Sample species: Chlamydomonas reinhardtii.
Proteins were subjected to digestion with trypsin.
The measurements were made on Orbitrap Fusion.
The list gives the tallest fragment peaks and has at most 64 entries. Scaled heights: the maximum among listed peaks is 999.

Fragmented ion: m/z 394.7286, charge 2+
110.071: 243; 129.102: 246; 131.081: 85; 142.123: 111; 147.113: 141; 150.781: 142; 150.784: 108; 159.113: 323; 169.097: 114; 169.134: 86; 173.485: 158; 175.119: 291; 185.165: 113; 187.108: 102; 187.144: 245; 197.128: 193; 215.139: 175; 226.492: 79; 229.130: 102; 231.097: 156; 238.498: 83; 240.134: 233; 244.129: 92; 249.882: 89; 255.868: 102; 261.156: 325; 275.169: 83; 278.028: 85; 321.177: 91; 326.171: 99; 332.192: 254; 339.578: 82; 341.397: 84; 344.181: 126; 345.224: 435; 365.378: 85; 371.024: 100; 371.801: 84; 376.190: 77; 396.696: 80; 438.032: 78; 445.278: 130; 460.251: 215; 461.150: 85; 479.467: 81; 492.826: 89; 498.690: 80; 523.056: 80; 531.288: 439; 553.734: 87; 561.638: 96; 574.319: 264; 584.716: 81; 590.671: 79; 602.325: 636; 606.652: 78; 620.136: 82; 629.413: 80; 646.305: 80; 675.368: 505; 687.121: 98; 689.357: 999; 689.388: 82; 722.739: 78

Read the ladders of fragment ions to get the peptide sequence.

For the precursor at m/z 394.7286 in charge state 2+, the neutral mass is 787.443 Da.

y fragments, read from the C-terminus, starting with one water and one proton (19.018):
y1 147.113: +128.095 = K
y2 261.156: +114.043 = N
y3 332.192: +71.036 = A
y4 445.278: +113.086 = L/I
y5 574.319: +129.041 = E
y6 675.368: +101.049 = T
Subtracting the last y ion from MH+: 113.08 = L/I

b series, read from the N-terminus, starting from a proton (1.007):
b2 215.139: +214.132 = possibly L/I + T
b3 344.181: +129.042 = E

We match the spectrum to LTELANK, calculated mass 787.444 Da. The masses do not tell L from I, so that choice is not read from the ladders.

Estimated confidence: secure
Peak annotations:
147.113 y1
261.156 y2
332.192 y3
445.278 y4
574.319 y5
675.368 y6
215.139 b2
344.181 b3
129.102 y1-H2O
244.129 y2-NH3
197.128 b2-H2O
326.171 b3-H2O
187.144 a2
Probably co-isolated: VSAADVAR, charge 2, m/z 394.72; its peaks: y1 175.119, b2 187.108, y3 345.224, y4 460.251, y5 531.288, y6 602.325, y7 689.357